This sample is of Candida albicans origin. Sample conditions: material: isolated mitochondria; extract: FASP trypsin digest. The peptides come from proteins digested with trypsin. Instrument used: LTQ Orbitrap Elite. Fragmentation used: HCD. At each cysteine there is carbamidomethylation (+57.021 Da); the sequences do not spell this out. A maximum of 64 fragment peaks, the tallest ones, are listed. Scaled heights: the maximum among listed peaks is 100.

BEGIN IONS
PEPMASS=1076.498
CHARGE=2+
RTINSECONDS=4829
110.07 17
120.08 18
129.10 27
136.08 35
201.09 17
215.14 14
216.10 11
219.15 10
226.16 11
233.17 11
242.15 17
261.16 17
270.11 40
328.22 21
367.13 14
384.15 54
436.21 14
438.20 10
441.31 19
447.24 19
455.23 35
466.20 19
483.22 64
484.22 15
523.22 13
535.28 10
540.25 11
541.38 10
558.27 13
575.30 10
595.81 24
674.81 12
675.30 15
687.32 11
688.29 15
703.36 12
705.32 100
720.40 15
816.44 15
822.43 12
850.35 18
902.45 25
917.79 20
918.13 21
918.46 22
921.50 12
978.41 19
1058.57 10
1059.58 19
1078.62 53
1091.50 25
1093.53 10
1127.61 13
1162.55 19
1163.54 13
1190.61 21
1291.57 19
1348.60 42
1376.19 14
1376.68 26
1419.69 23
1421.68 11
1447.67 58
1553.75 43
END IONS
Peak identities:
- 705.32: y7
- 850.35: b7
- 978.41: b8 +Q
- 1091.50: b9 +L
- 1162.55: b10 +A
- 1291.57: b11 +E
- 1348.60: b12 +G
- 674.81: b12(2+)
- 1447.67: b13 +V
- 687.32: y7-H2O
- 688.29: y7-NH3
- 270.11: int. PGD
- 384.15: int. PGDN
- 483.22: int. PGDNV
- 110.07: immonium H
- 120.08: immonium F
Best candidate: SVEMHHEQLAEGVPGDNVGF
Assignment confidence: probable, 90%
PTMs: none
Molecular formula: C92H138N26O32S
Matched intensity: 39%
Bond coverage: 7 of 19
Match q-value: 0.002
Protein: Elongation factor 1-alpha 1 (TEF1, P0CY35)
Position in protein: 289-308
Species: Candida albicans
Measured neutral mass: 2150.981 Da